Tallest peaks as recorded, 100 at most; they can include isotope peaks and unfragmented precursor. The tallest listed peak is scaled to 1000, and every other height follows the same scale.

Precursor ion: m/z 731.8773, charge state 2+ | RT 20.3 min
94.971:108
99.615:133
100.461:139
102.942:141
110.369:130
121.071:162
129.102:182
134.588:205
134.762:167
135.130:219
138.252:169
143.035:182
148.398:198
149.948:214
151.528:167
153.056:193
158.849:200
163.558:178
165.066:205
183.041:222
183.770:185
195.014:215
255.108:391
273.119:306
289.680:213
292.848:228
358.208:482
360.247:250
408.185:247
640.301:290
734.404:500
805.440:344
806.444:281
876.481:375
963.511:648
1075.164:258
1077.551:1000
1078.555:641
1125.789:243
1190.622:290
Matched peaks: 734.404 y(7); 805.440 y(8) +A; 876.481 y(9) +A; 963.511 y(10) +S; 1077.551 y(11) +N; 273.119 b(4); 129.102 y(1)-H2O; 255.108 b(4)-H2O; 640.301 b(8)-H2O; 806.444 y(8) isotope; 1078.555 y(11) isotope
Candidate peptides: {"GASGINSAATDTAAKK": "fairly confident, 90%"}
Mods: none; Chemical formula: C59H103N19O24; Matched intensity: 45%; Backbone bonds with an ion: 6 of 15; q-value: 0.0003; Neutral mass: 1461.740 Da; Order not shown by the fragments: G1-G4, T10-K16

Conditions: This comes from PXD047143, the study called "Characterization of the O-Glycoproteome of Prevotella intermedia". Organism of origin: Prevotella intermedia ATCC 25611 = DSM 20706. Recorded for this sample: strain: ATCC 25611. Proteolytic enzyme: trypsin. Instrument used: Orbitrap Fusion Lumos.